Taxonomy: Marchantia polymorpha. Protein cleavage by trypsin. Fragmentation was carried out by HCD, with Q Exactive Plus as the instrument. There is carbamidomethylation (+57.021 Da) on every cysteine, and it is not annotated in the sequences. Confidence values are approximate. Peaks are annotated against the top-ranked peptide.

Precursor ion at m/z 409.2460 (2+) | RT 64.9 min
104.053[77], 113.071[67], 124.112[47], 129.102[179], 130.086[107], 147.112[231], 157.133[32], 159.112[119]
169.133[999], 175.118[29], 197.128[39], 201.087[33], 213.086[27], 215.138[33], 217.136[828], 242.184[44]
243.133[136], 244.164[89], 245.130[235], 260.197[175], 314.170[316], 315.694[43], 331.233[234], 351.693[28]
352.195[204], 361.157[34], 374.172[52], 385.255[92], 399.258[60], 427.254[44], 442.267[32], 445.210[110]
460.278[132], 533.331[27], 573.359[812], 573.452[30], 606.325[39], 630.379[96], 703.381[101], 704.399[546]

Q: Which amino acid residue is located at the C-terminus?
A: That is lysine (K).

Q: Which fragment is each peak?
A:
| m/z | ion |
|---|---|
| 147.112 | y1 +K |
| 260.197 | y2 +L |
| 331.233 | y3 +A |
| 460.278 | y4 +E |
| 573.359 | y5 +L |
| 704.399 | y6 +M |
| 245.130 | b2 +LM |
| 129.102 | y1-H2O |
| 130.086 | y1-NH3 |
| 242.184 | y2-H2O |
| 442.267 | y4-H2O |
| 217.136 | a2 |
| 201.087 | internal EA |
| 215.138 | internal LE-CO |
| 243.133 | internal LE |
| 314.170 | internal LEA |
| 374.172 | internal MLE |
| 427.254 | internal LEAL |
| 445.210 | internal MLEA |
| 104.053 | imm(M) |

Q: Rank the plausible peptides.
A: LMLEALK
Estimated confidence: 99%

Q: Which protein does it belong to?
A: WPP domain-containing protein (AXG93_1543s1190, A0A176VYM4), residues 87 to 93; number of other genes with the same peptide: 1.

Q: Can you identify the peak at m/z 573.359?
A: The ion y5 gives the peak at m/z 573.359; it corresponds to the last 5 residues (LEALK), charge 1+.

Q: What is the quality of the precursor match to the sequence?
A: The m/z should be 409.2462 in theory, so the error is -0.6 ppm.